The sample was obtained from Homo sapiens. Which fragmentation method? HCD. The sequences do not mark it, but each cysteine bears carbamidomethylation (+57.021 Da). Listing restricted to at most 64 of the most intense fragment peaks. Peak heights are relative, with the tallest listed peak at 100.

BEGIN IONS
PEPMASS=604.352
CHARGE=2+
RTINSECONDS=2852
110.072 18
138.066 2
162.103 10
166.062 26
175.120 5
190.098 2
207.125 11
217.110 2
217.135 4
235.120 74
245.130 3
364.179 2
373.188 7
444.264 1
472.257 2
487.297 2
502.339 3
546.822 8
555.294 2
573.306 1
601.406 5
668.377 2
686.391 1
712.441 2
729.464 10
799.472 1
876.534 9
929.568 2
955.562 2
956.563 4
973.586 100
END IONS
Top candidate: PHPFQVTLLR (confident)
Chemical formula: C57H90N16O13
Calculated mass: 1206.6873 Da
Explained intensity: 84%
Cleavages seen: 6 of 9
Residues whose order the peaks leave open: P1-H2, T7-L9
Identified fragments:
175.120,y(1)
502.339,y(4)
601.406,y(5)
729.464,y(6)
876.534,y(7)
973.586,y(8)
487.297,y(8)++
235.120,b(2)
712.441,y(6)-NH3
956.563,y(8)-NH3
546.822,y(9)-H2O++
217.110,b(2)-H2O
207.125,a(2)
217.135,internal PF-CO
245.130,internal PF
373.188,internal PFQ
472.257,internal PFQV
573.306,internal PFQVT
686.391,internal PFQVTL
110.072,immonium H